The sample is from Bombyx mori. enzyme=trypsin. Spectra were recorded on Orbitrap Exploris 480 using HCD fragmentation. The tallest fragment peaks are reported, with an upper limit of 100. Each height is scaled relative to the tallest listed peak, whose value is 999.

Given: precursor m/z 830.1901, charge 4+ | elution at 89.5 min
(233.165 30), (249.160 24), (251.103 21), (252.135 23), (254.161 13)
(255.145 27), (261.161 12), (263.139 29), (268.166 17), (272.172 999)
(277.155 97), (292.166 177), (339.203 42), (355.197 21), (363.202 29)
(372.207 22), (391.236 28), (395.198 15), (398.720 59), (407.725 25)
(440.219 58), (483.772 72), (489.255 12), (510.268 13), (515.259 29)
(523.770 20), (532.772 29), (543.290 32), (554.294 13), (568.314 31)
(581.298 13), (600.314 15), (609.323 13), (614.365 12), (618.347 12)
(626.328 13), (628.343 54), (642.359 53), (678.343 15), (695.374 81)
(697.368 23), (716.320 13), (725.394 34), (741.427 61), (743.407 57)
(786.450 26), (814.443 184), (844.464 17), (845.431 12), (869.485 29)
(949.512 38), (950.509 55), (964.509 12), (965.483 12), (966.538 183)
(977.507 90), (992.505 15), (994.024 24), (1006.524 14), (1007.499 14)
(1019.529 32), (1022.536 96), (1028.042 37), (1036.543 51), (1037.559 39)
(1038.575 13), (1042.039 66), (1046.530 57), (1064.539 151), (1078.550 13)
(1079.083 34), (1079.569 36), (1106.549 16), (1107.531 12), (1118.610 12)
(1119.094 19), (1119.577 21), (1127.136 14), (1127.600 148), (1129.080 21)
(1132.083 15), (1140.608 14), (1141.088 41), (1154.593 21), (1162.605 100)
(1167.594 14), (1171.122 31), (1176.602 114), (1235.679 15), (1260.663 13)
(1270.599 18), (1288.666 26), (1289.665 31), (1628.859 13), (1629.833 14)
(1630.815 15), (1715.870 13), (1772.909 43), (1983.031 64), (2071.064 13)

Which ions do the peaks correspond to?
m/z 272.172: y2
m/z 515.259: y4
m/z 628.343: y5
m/z 741.427: y6
m/z 869.485: y7
m/z 966.538: y8
m/z 483.772: y8^2+
m/z 1235.679: y11
m/z 618.347: y11^2+
m/z 844.464: y16^2+
m/z 950.509: y18^2+
m/z 994.024: y19^2+
m/z 1022.536: y20^2+
m/z 1079.083: y21^2+
m/z 1127.600: y22^2+
m/z 1171.122: y23^2+
m/z 543.290: b5
m/z 642.359: b6
m/z 743.407: b7
m/z 372.207: b7^2+
m/z 814.443: b8
m/z 407.725: b8^2+
m/z 977.507: b9
m/z 489.255: b9^2+
m/z 1064.539: b10
m/z 532.772: b10^2+
m/z 581.298: b11^2+
m/z 1630.815: b16
m/z 1006.524: b20^2+
m/z 1042.039: b21^2+
m/z 1141.088: b23^2+
m/z 1176.602: b24^2+
m/z 254.161: y2-18
m/z 255.145: y2-17
m/z 1119.094: y22-17^2+
m/z 1162.605: y23-17^2+
m/z 725.394: b7-18
m/z 363.202: b7-18^2+
m/z 398.720: b8-18^2+
m/z 1046.530: b10-18
m/z 523.770: b10-18^2+
m/z 1132.083: b23-18^2+
m/z 1167.594: b24-18^2+
m/z 614.365: a6
m/z 786.450: a8
m/z 949.512: a9
m/z 1036.543: a10
m/z 251.103: YS internal
m/z 268.166: PLG internal
m/z 339.203: PQL internal
m/z 355.197: SPLG internal
m/z 695.374: PQLLQD internal

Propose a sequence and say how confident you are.
SRDIAVTAYSPLGSPDRPGAAPTAPQLLQDPR - 99%

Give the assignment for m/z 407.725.
The ion observed at m/z 407.725 is b8^2+. It represents the first 8 residues (SRDIAVTA), charge 2+.

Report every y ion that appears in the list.
y2, y4, y5, y6, y7, y8, y11, y16, y18, y19, y20, y21, y22 and y23.